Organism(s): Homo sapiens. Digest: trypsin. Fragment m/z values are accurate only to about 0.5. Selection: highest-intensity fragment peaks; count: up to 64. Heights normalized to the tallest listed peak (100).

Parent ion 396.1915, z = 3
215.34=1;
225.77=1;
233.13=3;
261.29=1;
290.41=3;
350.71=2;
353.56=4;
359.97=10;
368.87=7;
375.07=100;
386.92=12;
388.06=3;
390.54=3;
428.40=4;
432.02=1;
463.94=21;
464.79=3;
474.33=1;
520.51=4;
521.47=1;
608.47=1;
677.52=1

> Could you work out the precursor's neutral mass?
Neutral mass: 1185.553 Da; formula: (m/z − 1.00728) × 3.

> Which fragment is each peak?
290.41 y4^2+
428.40 y6^2+ +FE
463.94 y7^2+ +A
520.51 y8^2+ +L
359.97 b6-H2O^2+
233.13 a2
390.54 p-H2O^3+

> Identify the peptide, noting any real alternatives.
M[Oxidation]LAFEEM[Oxidation]RK
Estimated confidence: 0.98